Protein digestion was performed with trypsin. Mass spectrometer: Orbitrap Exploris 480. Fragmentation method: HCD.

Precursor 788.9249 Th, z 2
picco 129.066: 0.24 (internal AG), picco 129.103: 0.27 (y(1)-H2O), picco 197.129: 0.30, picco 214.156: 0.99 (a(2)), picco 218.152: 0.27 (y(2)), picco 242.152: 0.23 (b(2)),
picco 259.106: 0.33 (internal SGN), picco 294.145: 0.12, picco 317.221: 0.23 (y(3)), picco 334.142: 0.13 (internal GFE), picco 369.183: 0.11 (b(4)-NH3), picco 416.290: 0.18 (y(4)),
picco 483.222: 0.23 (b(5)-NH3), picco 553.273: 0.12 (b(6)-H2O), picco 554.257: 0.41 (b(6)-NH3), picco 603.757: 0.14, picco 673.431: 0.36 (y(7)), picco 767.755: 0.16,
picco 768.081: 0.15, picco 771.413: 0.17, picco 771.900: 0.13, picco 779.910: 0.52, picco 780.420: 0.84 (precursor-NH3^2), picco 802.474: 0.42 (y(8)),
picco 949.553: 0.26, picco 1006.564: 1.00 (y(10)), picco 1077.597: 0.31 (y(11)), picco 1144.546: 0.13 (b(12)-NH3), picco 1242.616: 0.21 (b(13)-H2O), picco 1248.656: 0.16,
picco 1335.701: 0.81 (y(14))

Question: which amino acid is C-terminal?
Lysine (K)

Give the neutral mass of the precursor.
Subtract 1.00728 from the m/z and multiply the result by 2: 1575.835 Da.

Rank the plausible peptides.
QISGNAGFEGSIVVAK - 0.99

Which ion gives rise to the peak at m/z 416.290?
The ion y(4) gives the peak at m/z 416.290; it corresponds to the last 4 residues (VVAK), charge 1+.